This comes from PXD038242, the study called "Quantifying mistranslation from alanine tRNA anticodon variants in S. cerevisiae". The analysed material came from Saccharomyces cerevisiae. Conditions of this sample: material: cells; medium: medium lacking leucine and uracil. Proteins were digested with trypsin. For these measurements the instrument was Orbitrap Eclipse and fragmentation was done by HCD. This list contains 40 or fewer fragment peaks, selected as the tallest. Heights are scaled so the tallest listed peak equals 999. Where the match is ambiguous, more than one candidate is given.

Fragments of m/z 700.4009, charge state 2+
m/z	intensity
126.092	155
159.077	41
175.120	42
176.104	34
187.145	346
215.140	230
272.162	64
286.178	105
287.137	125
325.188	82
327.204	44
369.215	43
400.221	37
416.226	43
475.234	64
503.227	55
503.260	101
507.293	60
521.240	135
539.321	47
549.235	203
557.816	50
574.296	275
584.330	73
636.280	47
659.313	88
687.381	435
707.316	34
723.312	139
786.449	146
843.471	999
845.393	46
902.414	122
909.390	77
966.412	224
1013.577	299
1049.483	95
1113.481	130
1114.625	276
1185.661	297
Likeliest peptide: TLATK(ac)GVIASSGPR, probability 99%
Precursor error: +3.0 ppm | Matched intensity: 71% | Bonds covered: 10 of 13 | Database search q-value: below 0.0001 | Taxon: Saccharomyces cerevisiae | Observed mass: 1398.787 Da
Assigned peaks:
126.092	155	Imm-K(ac)-NH3
159.077	41	internal AS
175.120	42	y1
176.104	34	unassigned
187.145	346	a2
215.140	230	b2
272.162	64	internal TK(ac)
286.178	105	b3
287.137	125	unassigned
325.188	82	unassigned
327.204	44	internal K(ac)GV
369.215	43	b4-H2O
400.221	37	internal ATK(ac)G
416.226	43	y4
475.234	64	unassigned
503.227	55	unassigned
503.260	101	y5
507.293	60	y10^2
521.240	135	unassigned
539.321	47	b5-H2O
549.235	203	unassigned
557.816	50	y11^2
574.296	275	y6
584.330	73	y12-H2O^2
636.280	47	unassigned
659.313	88	unassigned
687.381	435	y7
707.316	34	unassigned
723.312	139	unassigned
786.449	146	y8
843.471	999	y9
845.393	46	unassigned
902.414	122	unassigned
909.390	77	unassigned
966.412	224	unassigned
1013.577	299	y10
1049.483	95	unassigned
1113.481	130	unassigned
1114.625	276	y11
1185.661	297	y12